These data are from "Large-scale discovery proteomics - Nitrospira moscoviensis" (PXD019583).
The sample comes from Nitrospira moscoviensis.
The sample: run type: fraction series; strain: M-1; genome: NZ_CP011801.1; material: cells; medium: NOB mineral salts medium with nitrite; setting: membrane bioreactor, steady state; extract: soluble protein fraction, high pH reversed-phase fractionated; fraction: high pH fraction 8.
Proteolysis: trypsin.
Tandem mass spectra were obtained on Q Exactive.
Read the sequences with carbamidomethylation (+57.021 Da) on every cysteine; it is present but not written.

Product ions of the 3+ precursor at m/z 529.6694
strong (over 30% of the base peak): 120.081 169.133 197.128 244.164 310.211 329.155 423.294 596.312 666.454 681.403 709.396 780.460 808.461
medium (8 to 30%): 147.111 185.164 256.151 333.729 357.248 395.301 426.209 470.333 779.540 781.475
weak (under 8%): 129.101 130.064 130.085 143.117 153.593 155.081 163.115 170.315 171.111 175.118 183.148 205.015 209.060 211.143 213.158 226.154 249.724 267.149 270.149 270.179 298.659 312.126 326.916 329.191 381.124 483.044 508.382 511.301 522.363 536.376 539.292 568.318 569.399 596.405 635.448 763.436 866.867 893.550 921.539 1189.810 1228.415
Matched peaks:
147.111 → y1+ +K
244.164 → y2+ +P
357.248 → y3+ +L
470.333 → y4+ +L
569.399 → y5+ +V
666.454 → y6+ +P
333.729 → y6++
779.540 → y7+ +L
329.155 → b3+ +RGD
426.209 → b4+ +P
539.292 → b5+ +I
270.149 → b5++
596.312 → b6+ +G
298.659 → b6++
709.396 → b7+ +L
808.461 → b8+ +V
921.539 → b9+ +L
129.101 → y1-H2O+
130.085 → y1-NH3+
226.154 → y2-H2O+
312.126 → b3-NH3+
568.318 → a6+
681.403 → a7+
893.550 → a9+
143.117 → int IG-CO
169.133 → int PV-CO
171.111 → int IG
183.148 → int PI-CO
185.164 → int LV-CO
197.128 → int PV
211.143 → int PI
213.158 → int LV
270.179 → int GLV
310.211 → int VLP
423.294 → int LVLP
Best candidate: RGDPIGLVLPVLLPK (confident, 99%)
Error: -3.5 ppm | Bonds covered: 12 of 14 | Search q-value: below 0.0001 | Protein: Uncharacterized protein (NITMOv2_3355, A0A0K2GGJ7) | Protein positions: 206-220 | Organism: Nitrospira moscoviensis | Measured neutral mass: 1585.986 Da | Order not fixed by the main ion series: R1-D3